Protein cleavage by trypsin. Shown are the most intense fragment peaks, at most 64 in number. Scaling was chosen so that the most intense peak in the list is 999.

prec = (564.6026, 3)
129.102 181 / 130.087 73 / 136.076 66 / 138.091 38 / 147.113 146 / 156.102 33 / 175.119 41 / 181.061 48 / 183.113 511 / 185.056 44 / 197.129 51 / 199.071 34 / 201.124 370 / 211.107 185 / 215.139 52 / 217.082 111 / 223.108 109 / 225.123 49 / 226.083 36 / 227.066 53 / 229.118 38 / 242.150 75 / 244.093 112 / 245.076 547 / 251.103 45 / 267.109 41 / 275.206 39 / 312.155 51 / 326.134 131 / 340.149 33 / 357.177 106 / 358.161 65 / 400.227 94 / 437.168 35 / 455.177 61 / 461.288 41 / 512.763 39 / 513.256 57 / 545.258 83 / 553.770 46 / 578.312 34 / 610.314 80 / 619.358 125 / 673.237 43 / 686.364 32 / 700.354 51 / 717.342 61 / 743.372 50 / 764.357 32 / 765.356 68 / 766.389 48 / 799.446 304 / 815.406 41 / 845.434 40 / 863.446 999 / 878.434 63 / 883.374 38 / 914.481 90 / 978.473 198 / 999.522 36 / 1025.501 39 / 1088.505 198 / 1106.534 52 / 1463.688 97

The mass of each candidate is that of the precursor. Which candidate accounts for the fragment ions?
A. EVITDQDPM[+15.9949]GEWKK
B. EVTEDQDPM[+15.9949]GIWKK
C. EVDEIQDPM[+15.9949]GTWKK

EVDEIQDPM[+15.9949]GTWKK, option C. Number of matched b and y ions: 5 for A, 5 for B and 12 for C.

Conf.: confident
Assigned peaks: 147.113 -> y1 | 275.206 -> y2 | 461.288 -> y3 | 619.358 -> y5 | 766.389 -> y6 | 863.446 -> y7 | 978.473 -> y8 | 1106.534 -> y9 | 553.770 -> y9^2+ | 610.314 -> y10^2+ | 1463.688 -> y12 | 229.118 -> b2 | 129.102 -> y1-18 | 130.087 -> y1-17 | 799.446 -> y7-64 | 845.434 -> y7-18 | 914.481 -> y8-64 | 545.258 -> y9-17^2+ | 578.312 -> y10-64^2+ | 211.107 -> b2-18 | 326.134 -> b3-18 | 455.177 -> b4-18 | 201.124 -> a2 | 217.082 -> internal DE-28 | 227.066 -> internal DE-18 | 242.150 -> internal IQ | 244.093 -> internal QD | 245.076 -> internal DE | 340.149 -> internal DEI-18 | 357.177 -> internal IQD | 358.161 -> internal DEI | 717.342 -> internal PM[+15.9949]GTWK